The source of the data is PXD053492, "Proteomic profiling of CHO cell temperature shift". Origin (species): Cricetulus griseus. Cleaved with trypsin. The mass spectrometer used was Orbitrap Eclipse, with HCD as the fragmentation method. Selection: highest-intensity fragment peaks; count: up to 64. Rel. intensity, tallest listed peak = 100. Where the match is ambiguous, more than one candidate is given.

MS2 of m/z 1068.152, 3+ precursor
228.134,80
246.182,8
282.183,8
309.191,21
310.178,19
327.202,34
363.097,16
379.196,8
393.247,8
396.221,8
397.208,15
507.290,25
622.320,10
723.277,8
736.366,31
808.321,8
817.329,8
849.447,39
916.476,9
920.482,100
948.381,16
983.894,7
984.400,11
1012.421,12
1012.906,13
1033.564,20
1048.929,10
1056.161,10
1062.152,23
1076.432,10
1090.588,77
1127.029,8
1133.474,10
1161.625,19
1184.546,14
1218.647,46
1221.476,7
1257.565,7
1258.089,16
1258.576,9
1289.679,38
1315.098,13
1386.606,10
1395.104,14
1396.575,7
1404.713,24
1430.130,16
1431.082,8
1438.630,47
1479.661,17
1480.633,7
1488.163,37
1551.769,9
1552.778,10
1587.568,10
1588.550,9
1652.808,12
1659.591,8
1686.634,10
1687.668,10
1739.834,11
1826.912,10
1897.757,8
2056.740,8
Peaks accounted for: 246.182: y2, 393.247: y3, 507.290: y4, 622.320: y5, 736.366: y6, 849.447: y7, 920.482: y8, 1033.564: y9, 1090.588: y10, 1161.625: y11, 1218.647: y12, 1289.679: y13, 1404.713: y14, 1551.769: y15, 1652.808: y16, 1739.834: y17, 1826.912: y18, 1127.029: y22++, 1257.565: y24++, 1315.098: y25++, 1395.104: y26++, 1438.630: y27++, 1488.163: y28++, 228.134: b2, 327.202: b3, 1386.606: y26-NH3++, 1430.130: y27-NH3++, 1479.661: y28-NH3++, 309.191: b3-H2O, 310.178: b3-NH3, 396.221: b4-H2O, 397.208: b4-NH3, 1221.476: b11-H2O, 723.277: b13-H2O++, 817.329: b15-H2O++, 948.381: b17-H2O++, 983.894: b18-H2O++, 984.400: b18-NH3++, 1012.421: b19-H2O++, 1012.906: b19-NH3++, 1076.432: b21-H2O++, 1133.474: b22-NH3++, 1396.575: b27-H2O++, 1062.152: precursor-H2O+++, 363.097: internal SC(cam)D, 1552.778: y15 isotope
Proposed peptide: QVVSC(cam)DFNSDSHSSTFDAGAGIALNDNFVK
ID confidence: confident
Chemical formula: C136H204N38O50S
Calculated monoisotopic mass: 3201.4309 Da
Backbone bonds with an ion: 23 of 29
Measured neutral mass: 3201.434 Da
Specificity: one end was not made by the enzyme